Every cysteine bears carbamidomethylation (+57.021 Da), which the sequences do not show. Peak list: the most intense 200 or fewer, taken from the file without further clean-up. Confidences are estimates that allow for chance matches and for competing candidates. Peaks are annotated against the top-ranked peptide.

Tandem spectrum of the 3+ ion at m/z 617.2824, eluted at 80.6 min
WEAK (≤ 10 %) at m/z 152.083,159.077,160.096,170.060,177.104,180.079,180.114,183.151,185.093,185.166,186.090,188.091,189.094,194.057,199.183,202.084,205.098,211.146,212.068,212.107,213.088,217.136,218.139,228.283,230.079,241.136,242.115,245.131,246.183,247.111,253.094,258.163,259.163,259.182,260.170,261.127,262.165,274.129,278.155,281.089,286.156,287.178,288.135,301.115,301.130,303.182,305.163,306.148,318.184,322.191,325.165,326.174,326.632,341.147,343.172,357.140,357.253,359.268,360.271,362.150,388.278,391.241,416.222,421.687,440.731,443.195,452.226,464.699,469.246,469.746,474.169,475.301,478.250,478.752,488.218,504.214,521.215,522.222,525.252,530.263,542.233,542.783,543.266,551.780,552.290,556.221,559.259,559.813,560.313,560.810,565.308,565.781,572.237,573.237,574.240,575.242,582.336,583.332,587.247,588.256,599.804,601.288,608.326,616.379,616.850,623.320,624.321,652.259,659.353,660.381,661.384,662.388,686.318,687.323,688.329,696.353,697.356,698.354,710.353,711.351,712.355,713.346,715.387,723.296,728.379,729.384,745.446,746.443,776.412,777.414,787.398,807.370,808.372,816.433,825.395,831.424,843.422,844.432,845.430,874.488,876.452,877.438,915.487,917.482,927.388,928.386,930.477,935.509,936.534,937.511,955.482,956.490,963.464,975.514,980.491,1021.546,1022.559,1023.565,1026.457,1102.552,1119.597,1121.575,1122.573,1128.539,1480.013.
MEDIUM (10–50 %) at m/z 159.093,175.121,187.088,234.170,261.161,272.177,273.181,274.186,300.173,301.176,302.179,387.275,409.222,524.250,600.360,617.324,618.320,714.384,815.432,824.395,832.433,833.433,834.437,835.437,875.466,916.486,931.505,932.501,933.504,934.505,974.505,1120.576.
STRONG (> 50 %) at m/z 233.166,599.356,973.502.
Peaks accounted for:
175.121 → y1
212.107 → b2
305.163 → y2-NH3
322.191 → y2
326.632 → b6++
362.150 → b7++
409.222 → y3
521.215 → b5
522.222 → b5 M+1
524.250 → y4
525.252 → y4 M+1
599.804 → y11++
623.320 → y5
624.321 → y5 M+1
652.259 → b6
710.353 → y6
711.351 → y6 M+1
712.355 → y6 M+2
723.296 → b7
807.370 → y7-NH3
808.372 → y7-NH3 M+1
824.395 → y7
825.395 → y7 M+1
927.388 → b9
928.386 → b9 M+1
963.464 → y9-NH3
980.491 → y9
1026.457 → b10
Peptide call: PNGDHMAFGVNSVDSFR, probable
Modifications: none; Molecular formula: C79H116N24O26S; Calculated monoisotopic mass: 1848.8213 Da; Precursor neutral mass: 1848.825 Da; Residues whose order the peaks leave open: P1-N2, G3-H5

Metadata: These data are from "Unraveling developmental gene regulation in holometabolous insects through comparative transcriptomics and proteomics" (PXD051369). Sample: Bombyx mori. The peptides result from digestion with trypsin. MS2 spectra: HCD, acquired on Orbitrap Exploris 480.